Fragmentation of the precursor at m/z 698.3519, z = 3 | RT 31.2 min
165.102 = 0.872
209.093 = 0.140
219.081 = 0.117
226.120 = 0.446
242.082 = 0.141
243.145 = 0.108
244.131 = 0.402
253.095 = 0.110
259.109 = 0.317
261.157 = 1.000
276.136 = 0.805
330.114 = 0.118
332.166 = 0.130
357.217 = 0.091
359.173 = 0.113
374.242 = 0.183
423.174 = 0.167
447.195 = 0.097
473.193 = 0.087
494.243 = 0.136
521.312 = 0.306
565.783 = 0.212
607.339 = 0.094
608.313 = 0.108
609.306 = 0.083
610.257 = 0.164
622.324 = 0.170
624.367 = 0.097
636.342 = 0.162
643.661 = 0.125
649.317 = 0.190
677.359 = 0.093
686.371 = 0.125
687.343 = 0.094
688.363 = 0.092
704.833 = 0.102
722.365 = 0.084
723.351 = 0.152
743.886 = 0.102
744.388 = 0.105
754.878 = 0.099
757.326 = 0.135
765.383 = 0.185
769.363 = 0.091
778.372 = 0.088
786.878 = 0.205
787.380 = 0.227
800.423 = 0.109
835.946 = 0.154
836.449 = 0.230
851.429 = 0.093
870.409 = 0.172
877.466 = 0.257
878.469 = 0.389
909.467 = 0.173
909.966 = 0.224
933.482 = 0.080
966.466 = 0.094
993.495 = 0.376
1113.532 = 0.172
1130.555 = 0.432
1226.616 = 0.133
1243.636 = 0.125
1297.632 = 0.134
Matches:
  FQM[Oxidation]ALDKIHDLEDFINK (99%)
Modifications: oxidation on M3
Mass error: +1.9 ppm
Share of listed intensity explained: 66%
Backbone bonds with an ion: 14 of 16
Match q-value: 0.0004
Source protein: SH3b domain-containing protein (HMPREF0397_0745, D5RC10)
Protein positions: 136-152
Stretches of unproven order: F1-Q2, N16-K17
Annotated peaks: 219.081 int(M[Oxidation]A) | 243.145 y2-18 | 244.131 y2-17 | 253.095 int(HD) | 259.109 b2-17 | 261.157 y2 | 276.136 b2 | 332.166 int(M[Oxidation]AL) | 357.217 y3-17 | 359.173 b3-64 | 374.242 y3 | 423.174 b3 | 447.195 int(M[Oxidation]ALD) | 473.193 int(DLED) | 521.312 y4 | 565.783 y9^2 | 622.324 y10^2 | 636.342 y5 | 686.371 y11^2 | 743.886 y12^2 | 744.388 y12^2 isotope | 765.383 y6 | 786.878 b13^2 | 787.380 b13^2 isotope | 800.423 y13^2 | 835.946 y14^2 | 836.449 y14^2 isotope | 877.466 y15-64^2 | 878.469 y7 | 909.467 y15^2 | 909.966 y15^2 isotope | 993.495 y8 | 1113.532 y9-17 | 1130.555 y9 | 1226.616 y10-17 | 1243.636 y10

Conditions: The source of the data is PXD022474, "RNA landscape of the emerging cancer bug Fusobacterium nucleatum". Sampled organism(s): Fusobacterium nucleatum subsp. nucleatum ATCC 23726. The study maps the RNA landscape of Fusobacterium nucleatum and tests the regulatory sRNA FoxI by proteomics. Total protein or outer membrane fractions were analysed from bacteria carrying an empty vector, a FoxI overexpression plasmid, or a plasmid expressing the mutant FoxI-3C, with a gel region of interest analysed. Protein cleavage by trypsin. Note that the data were acquired on Orbitrap Fusion with HCD fragmentation.